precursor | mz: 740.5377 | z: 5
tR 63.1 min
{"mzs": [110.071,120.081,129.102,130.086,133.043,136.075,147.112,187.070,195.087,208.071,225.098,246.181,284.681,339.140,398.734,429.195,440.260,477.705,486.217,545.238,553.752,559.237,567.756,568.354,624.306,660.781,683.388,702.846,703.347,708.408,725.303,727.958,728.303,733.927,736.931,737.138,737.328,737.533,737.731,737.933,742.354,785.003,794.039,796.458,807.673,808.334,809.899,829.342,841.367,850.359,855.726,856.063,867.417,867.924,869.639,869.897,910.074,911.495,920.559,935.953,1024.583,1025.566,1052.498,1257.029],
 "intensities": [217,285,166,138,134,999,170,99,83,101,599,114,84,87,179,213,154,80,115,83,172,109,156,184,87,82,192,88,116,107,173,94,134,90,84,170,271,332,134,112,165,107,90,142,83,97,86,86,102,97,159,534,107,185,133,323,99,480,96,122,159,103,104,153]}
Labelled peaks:
147.112 y1
246.181 y2
440.260 y4
568.354 y5
284.681 y5(2+)
683.388 y6
796.458 y7
398.734 y7(2+)
911.495 y8
1024.583 y9
702.846 y12(2+)
867.417 y15(2+)
935.953 y16(2+)
624.306 y16(3+)
855.726 y22(3+)
910.074 y23(3+)
225.098 b2
339.140 b3
742.354 b6
429.195 b7(2+)
486.217 b8(2+)
567.756 b9(2+)
660.781 b11(2+)
725.303 b12(2+)
727.958 b18(3+)
129.102 y1-H2O
130.086 y1-NH3
477.705 b8-NH3(2+)
559.237 b9-NH3(2+)
736.931 precursor-H2O(5+)
737.138 precursor-NH3(5+)
187.070 internal GE
195.087 internal GH
110.071 imm. H
120.081 imm. F
133.043 imm. C(cam)
136.075 imm. Y
703.347 y12(2+) M+1
867.924 y15(2+) M+1
Rank 1: SHNKQFDNYGEEFTMHDTIGC(cam)YLDIDKGHVK (confidence 0.99)
Elemental formula: C161H236N44O53S2
Precursor mass error: -1.2 ppm
Share of listed intensity explained: 65%
Cleavages seen: 20 of 30
Organism: Homo sapiens
Order not fixed by the main ion series: S1-H2, K4-F6, G10-E11, F13-M15, D17-T18, G20-Y22, G28-H29

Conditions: The biological source of the sample is Homo sapiens. Recorded for this sample: extract: whole proteome; method: triplex SILAC (light/medium/heavy), basic reversed-phase fractionation, Q Exactive; silac mix: light lenalidomide 1 uM, medium lenalidomide 10 uM, heavy DMSO; fraction: 09. For digestion, trypsin was used. Ion dissociation was performed by HCD.